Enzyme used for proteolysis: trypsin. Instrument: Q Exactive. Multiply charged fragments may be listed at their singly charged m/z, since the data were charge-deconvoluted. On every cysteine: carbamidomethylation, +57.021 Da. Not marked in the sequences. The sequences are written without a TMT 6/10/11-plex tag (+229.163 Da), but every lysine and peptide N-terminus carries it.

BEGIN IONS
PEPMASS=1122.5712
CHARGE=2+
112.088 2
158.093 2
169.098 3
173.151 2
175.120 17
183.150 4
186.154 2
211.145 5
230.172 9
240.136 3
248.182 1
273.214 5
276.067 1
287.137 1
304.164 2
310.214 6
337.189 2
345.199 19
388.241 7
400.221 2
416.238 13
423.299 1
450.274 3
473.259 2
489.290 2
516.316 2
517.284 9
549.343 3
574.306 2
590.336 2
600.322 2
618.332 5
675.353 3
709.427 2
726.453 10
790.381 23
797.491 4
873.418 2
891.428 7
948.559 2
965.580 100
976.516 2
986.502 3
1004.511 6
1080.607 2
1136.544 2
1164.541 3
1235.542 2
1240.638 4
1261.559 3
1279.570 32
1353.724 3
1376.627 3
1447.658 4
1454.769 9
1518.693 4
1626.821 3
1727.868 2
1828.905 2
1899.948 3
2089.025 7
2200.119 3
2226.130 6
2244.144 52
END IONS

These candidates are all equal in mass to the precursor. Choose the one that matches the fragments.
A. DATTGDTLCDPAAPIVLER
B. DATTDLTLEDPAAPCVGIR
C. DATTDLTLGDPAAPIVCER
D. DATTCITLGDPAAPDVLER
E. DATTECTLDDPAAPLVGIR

Option A.

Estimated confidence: very high
Peak annotations: y1 175.120; y2 304.164; y4 516.316; y6 726.453; y7 797.491; y9 965.580; y10 1080.607; y11 1240.638; y12 1353.724; y13 1454.769; y15 1626.821; y16 1727.868; y17 1828.905; y18 1899.948; b1 345.199; b2 416.238; b3 517.284; b4 618.332; b5 675.353; b6 790.381; b7 891.428; b8 1004.511; b9 1164.541; b10 1279.570; b11 1376.627; b12 1447.658; b13 1518.693; y1-NH3 158.093; y2-NH3 287.137; y3-NH3 400.221; y6-NH3 709.427; y9-NH3 948.559; b4-H2O 600.322; b7-H2O 873.418; b8-H2O 986.502; b10-H2O 1261.559; a2 388.241; a3 489.290; a4 590.336; a8 976.516; a9 1136.544; prec 2244.144; internal-PA 169.098; internal-PI-CO 183.150; internal-PI 211.145; internal-PAA 240.136; internal-CD 276.067; internal-PIV 310.214; internal-PAAP 337.189; internal-PIVL 423.299; internal-PAAPI 450.274; internal-PAAPIV 549.343; immonium R-NH3 112.088; tag ion 230.172